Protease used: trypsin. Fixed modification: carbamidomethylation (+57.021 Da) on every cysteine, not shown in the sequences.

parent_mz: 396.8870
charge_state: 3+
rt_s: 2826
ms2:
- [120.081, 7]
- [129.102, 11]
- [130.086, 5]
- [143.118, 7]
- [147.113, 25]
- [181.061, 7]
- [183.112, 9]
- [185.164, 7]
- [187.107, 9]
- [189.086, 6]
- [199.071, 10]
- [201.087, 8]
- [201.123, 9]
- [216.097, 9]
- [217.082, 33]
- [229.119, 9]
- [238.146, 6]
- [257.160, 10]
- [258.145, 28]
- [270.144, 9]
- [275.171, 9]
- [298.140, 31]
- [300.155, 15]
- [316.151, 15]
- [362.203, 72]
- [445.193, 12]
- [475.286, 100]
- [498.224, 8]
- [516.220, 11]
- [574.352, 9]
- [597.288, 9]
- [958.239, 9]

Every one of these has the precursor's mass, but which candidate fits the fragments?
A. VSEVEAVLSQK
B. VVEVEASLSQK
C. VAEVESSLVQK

A = VSEVEAVLSQK.

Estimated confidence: 0.99
Identified fragments: 475.286 [y4] | 362.203 [y3] | 217.082 [int(SE)] | 298.140 [b3-H2O] | 258.145 [y2-NH3] | 147.113 [y1] | 316.151 [b3] | 300.155 [int(VEA)] | 445.193 [int(SEVE)] | 129.102 [y1-H2O] | 257.160 [y2-H2O] | 199.071 [int(SE-H2O)] | 574.352 [y5] | 183.112 [int(LS-H2O)] | 275.171 [y2] | 216.097 [int(SQ)] | 597.288 [b6-H2O] | 187.107 [b2] | 201.123 [int(LS)] | 229.119 [int(EV)] | 201.087 [int(EA)] | 238.146 [y4^2] | 189.086 [int(SE-CO)] | 130.086 [y1-NH3]